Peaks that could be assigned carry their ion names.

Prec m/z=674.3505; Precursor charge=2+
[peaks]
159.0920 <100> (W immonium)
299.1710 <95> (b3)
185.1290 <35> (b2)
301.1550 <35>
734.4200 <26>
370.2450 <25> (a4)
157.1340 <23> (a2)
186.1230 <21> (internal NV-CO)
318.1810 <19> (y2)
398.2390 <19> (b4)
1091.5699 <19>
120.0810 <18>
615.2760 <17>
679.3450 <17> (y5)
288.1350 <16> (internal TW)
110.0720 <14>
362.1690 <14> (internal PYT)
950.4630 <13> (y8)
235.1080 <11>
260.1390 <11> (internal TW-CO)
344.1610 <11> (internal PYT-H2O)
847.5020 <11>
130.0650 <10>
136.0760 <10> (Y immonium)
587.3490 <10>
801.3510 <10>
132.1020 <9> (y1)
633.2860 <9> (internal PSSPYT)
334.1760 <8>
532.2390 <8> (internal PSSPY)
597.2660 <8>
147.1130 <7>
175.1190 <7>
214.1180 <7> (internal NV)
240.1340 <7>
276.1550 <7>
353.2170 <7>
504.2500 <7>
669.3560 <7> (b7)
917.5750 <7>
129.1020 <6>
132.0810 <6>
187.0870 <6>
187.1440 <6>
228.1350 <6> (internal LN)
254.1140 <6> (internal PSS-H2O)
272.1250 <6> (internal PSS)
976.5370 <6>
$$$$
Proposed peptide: ALNVPSSPYTWL
ID confidence: very strong
PTMs: none
Molecular formula: C64H94N14O18
Error: -0.4 ppm
Species: Mus musculus
Observed mass: 1346.686 Da

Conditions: Source organism: Mus musculus. Recorded for this sample: material: brain. Proteins were subjected to digestion with trypsin. Instrument | Q Exactive.